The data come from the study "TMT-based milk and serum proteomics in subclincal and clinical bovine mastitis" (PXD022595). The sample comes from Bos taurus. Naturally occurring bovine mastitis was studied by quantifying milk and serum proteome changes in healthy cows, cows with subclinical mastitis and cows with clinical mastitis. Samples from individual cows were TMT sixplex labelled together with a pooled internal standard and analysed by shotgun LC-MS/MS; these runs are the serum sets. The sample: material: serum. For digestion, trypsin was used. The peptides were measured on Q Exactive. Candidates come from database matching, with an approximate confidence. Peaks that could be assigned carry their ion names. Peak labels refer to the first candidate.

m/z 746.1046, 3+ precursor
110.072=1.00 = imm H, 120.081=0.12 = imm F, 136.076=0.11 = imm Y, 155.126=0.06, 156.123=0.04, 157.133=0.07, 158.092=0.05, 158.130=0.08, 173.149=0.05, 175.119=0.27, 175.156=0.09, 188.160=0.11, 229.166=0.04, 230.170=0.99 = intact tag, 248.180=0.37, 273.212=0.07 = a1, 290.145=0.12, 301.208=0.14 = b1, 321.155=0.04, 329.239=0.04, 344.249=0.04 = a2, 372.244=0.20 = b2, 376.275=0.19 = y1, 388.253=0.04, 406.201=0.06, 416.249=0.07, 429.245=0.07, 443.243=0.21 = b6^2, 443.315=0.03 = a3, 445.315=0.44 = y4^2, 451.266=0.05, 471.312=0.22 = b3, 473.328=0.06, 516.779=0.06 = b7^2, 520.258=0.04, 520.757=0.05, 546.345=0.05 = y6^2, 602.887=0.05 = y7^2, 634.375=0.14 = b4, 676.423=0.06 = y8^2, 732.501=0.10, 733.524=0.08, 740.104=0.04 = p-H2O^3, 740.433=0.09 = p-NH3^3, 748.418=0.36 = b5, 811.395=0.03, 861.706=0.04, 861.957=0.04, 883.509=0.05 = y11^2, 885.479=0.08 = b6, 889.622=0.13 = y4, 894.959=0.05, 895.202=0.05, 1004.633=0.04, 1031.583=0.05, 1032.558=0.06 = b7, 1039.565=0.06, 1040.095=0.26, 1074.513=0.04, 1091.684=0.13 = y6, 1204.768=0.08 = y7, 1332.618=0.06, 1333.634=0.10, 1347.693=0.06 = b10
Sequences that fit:
  (tmt)-AAVYNHFISDGVK(tmt)K(tmt)	99%
Modifications: a TMT 6/10/11-plex tag on the N-terminus, a TMT 6/10/11-plex tag on K13 and a TMT 6/10/11-plex tag on K14
Chemical formula: C95[13C]12H169N22[15N]3O26
Calculated mass: 2235.2984 Da
Precursor error: -2.9 ppm
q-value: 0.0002
Source protein: Complement C3 (C3, Q2UVX4)
Location: 913-926